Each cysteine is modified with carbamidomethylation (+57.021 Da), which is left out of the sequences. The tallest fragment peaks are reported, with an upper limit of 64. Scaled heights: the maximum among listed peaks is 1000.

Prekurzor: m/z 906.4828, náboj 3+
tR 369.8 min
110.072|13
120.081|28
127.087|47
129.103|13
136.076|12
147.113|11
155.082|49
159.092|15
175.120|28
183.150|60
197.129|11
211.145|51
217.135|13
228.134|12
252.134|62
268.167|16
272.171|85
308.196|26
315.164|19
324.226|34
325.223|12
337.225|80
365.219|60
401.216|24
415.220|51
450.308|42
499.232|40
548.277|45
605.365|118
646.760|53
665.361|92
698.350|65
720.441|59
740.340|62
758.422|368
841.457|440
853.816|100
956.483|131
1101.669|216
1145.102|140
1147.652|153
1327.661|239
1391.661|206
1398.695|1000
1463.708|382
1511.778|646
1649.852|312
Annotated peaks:
mz,ion
175.120,y1
272.171,y2
401.216,y3
548.277,y4
758.422,y6
1391.661,y11
155.082,b2
252.134,b3
365.219,b4
720.441,b7
841.457,y7-CH4SO
956.483,y8-CH4SO
1327.661,y11-CH4SO
1398.695,y12-CH4SO
1511.778,y13-CH4SO
127.087,a2
337.225,a4
110.072,Imm-H
120.081,Imm-F
Likeliest peptide: GPPIILEATLHLAEIEDM(ox)PLFEPR
Match confidence: fairly confident, 90%
Molecular formula: C124H197N29O37S
Calculated monoisotopic mass: 2716.4146 Da
Precursor error: +4.4 ppm
Share of listed intensity explained: 63%
Cleavages seen: 10 of 23
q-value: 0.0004
Protein: Inactive tyrosine-protein kinase 7 (PTK7, Q13308)
Species: Homo sapiens
Observed mass: 2716.427 Da
Order not fixed by the main ion series: G1-P2, I5-E7, A8-A13, E14-M18, P19-L20

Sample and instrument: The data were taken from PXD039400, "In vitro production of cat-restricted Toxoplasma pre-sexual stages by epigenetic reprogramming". Species in the dataset: Homo sapiens and Toxoplasma gondii RH. Sample details: strain: RH AP2XII-1 mAID / AP2XI-2 mAID; material: infected human foreskin fibroblast cells; genotype: AP2XII-1 and AP2XI-2 conditional double knockdown (auxin-inducible degron); treatment: indole-3-acetic acid (AP2 depletion); time: 48 h; medium: DMEM with 10% fetal bovine serum. The peptides come from proteins digested with trypsin. Which instrument? Q Exactive HF.